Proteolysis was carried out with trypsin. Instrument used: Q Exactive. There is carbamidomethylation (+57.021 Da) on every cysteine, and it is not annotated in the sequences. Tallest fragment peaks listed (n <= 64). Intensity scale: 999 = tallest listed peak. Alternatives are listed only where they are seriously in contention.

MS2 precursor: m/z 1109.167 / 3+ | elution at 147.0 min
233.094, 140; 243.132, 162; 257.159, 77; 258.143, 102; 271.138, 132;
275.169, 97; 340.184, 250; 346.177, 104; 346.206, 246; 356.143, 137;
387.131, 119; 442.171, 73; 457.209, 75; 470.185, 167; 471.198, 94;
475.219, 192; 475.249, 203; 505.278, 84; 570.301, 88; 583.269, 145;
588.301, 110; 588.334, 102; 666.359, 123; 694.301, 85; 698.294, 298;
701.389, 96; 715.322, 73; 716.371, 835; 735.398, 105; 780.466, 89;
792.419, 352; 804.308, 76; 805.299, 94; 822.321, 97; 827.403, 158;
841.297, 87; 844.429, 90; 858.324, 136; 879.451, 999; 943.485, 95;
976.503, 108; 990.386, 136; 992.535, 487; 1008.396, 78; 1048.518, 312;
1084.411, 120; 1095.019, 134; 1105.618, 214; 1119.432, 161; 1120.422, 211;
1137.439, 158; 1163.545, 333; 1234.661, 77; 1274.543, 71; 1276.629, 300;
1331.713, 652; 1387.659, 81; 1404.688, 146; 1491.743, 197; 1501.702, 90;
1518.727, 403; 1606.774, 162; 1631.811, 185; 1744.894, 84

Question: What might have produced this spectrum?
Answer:
* GFTDADNTWEPEENLDCPELISGFLEAQK	99%

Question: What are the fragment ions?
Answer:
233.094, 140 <?>; 243.132, 162 <int EL>; 257.159, 77 <y_2-H2O>; 258.143, 102 <y_2-NH3>; 271.138, 132 <?>;
275.169, 97 <y_2>; 340.184, 250 <int PEL>; 346.177, 104 <?>; 346.206, 246 <y_3>; 356.143, 137 <int EPE>;
387.131, 119 <int CPE>; 442.171, 73 <?>; 457.209, 75 <?>; 470.185, 167 <int PEEN>; 471.198, 94 <?>;
475.219, 192 <?>; 475.249, 203 <y_4>; 505.278, 84 <?>; 570.301, 88 <?>; 583.269, 145 <int PEENL>;
588.301, 110 <?>; 588.334, 102 <y_5>; 666.359, 123 <y_12++>; 694.301, 85 <?>; 698.294, 298 <int PEENLD>;
701.389, 96 <?>; 715.322, 73 <?>; 716.371, 835 <?>; 735.398, 105 <y_6>; 780.466, 89 <?>;
792.419, 352 <y_7>; 804.308, 76 <b_8-H2O>; 805.299, 94 <b_8-NH3>; 822.321, 97 <b_8>; 827.403, 158 <?>;
841.297, 87 <?>; 844.429, 90 <?>; 858.324, 136 <?>; 879.451, 999 <y_8>; 943.485, 95 <?>;
976.503, 108 <?>; 990.386, 136 <b_9-H2O>; 992.535, 487 <y_9>; 1008.396, 78 <b_9>; 1048.518, 312 <?>;
1084.411, 120 <?>; 1095.019, 134 <y_19++>; 1105.618, 214 <y_10>; 1119.432, 161 <b_10-H2O>; 1120.422, 211 <b_10-NH3>;
1137.439, 158 <b_10>; 1163.545, 333 <?>; 1234.661, 77 <y_11>; 1274.543, 71 <?>; 1276.629, 300 <?>;
1331.713, 652 <y_12>; 1387.659, 81 <?>; 1404.688, 146 <?>; 1491.743, 197 <y_13>; 1501.702, 90 <?>;
1518.727, 403 <?>; 1606.774, 162 <y_14>; 1631.811, 185 <?>; 1744.894, 84 <?>
Likely interfering peptide: TMLELLNQLDGFQPNMQVK, 2+, precursor 1110.07. Ions: 233.094 (b_2); 346.177 (b_3); 475.219 (b_4); 505.278 (y_4); 588.301 (b_5); 701.389 (b_6); 716.371 (y_6); 844.429 (y_7); 943.485 (b_8); 1048.518 (y_9); 1163.545 (y_10); 1276.629 (y_11); 1404.688 (y_12); 1518.727 (y_13); 1631.811 (y_14); 1744.894 (y_15)